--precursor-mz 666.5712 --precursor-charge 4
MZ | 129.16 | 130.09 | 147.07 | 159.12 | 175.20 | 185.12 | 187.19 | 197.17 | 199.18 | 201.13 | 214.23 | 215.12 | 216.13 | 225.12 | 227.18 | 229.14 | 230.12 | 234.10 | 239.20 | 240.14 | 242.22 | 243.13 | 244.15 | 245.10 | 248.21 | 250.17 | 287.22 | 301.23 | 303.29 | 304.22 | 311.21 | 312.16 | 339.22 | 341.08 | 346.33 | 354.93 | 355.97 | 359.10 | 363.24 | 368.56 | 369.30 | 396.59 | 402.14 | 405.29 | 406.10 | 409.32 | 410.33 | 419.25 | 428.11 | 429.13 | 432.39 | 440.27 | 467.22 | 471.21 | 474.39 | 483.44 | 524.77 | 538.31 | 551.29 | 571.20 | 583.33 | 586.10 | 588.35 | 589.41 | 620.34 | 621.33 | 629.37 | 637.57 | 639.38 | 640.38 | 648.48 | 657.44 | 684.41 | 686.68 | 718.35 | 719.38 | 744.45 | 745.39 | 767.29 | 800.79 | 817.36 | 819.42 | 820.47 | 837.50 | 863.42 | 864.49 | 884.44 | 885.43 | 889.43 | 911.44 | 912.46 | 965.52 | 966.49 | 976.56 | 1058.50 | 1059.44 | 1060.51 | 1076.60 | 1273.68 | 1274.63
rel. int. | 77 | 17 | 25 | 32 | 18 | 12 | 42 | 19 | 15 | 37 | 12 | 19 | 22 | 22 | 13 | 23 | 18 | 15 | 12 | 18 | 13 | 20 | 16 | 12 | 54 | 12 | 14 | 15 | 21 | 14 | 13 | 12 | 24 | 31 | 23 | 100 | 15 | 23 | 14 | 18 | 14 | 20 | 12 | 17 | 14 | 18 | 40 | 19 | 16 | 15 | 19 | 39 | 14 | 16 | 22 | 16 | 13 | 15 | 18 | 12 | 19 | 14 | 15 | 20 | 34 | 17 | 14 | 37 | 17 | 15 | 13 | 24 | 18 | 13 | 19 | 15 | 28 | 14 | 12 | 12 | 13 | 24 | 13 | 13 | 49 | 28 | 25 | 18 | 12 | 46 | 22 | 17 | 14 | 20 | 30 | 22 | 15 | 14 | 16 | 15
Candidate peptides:
1. KLGGDVS[Phospho]PTQIDVSQFGSFKEDTK	0.90
2. KLGGDVSPT[Phospho]QIDVSQFGSFKEDTK	0.05
The fragments leave the site open.
PTMs: phosphorylation on S7
Molecular formula: C113H180N29O43P
Mass error: +1.1 ppm
Share of listed intensity explained: 30%
Cleavages seen: 12 of 23
Protein's organism: Mus musculus
Residues the ladder does not order: K1-L2, G3-D5, V6-Q10, D12-V13, S14-Q15, G17-S18, K20-E21
Annotated peaks for the leading candidate: 147.07 y1; 248.21 y2; 363.24 y3; 620.34 y5; 767.29 y6; 911.44 y8; 1058.50 y9; 1273.68 y11; 744.45 y13++; 800.79 y14++; 242.22 b2; 471.21 b5; 129.16 y1-H2O; 225.12 b2-NH3; 339.22 b4-NH3; 639.38 b7-H3PO4; 817.36 b8-NH3; 419.25 b9-H3PO4++; 965.52 b10-H3PO4; 483.44 b10-H3PO4++; 214.23 a2; 637.57 y11++ or b12-H2O++; 621.33 y5 13C; 912.46 y8 13C; 1059.44 y9 13C; 1274.63 y11 13C

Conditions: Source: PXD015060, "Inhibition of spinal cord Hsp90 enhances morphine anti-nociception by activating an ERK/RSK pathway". The sample analysed here came from Mus musculus. Acquisition instrument: Orbitrap Fusion Lumos. Fragments were measured at unit resolution, so match them within 0.5 m/z.